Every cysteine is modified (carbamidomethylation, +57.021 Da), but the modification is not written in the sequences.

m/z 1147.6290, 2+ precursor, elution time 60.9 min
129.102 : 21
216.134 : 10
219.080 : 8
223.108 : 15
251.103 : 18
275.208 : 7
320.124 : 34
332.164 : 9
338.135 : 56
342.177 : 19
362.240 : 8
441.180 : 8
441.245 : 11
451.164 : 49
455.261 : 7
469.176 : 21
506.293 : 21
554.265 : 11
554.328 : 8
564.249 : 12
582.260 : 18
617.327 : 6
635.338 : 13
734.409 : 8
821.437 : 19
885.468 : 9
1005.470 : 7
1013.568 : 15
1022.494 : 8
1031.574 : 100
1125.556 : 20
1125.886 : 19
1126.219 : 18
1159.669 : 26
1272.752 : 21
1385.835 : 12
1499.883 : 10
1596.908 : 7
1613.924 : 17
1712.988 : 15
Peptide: SYSMIVNNLLKPISVEGSSKK, 99%
Modifications: none; Formula: C101H172N26O32S; Share of listed intensity explained: 90%; Source protein: Calcyclin-binding protein (CACYBP, Q9HB71); Residues: 124-144; Taxon: Homo sapiens; Precursor neutral mass: 2293.243 Da
Interpreted peaks: 129.102 [y1-H2O+]; 216.134 [SK internal]; 219.080 [SM internal]; 223.108 [a2+]; 251.103 [b2+]; 275.208 [y2+]; 320.124 [b3-H2O+]; 332.164 [SMI internal]; 338.135 [b3+]; 342.177 [NNL internal]; 362.240 [y3+]; 441.180 [a4+]; 441.245 [IVNN internal]; 451.164 [b4-H2O+]; 455.261 [NNLL internal]; 469.176 [b4+]; 506.293 [y5+]; 554.265 [a5+]; 564.249 [b5-H2O+]; 582.260 [b5+]; 617.327 [y6-H2O+]; 635.338 [y6+]; 734.409 [y7+]; 821.437 [y8+]; 1005.470 [b9-NH3+]; 1013.568 [y10-H2O+]; 1022.494 [b9+]; 1031.574 [y10+]; 1159.669 [y11+]; 1272.752 [y12+]; 1385.835 [y13+]; 1499.883 [y14+]; 1596.908 [y15-NH3+]; 1613.924 [y15+]; 1712.988 [y16+]

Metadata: Sample species: Homo sapiens. Recorded for this sample: clinical group: histologically normal; time: fetal; material: ovary; extract: basic reversed-phase peptide fractionation; method: basic reversed-phase fractionation, LTQ Orbitrap Elite; fraction: 03. The digest was prepared with trypsin. Fragmentation | HCD.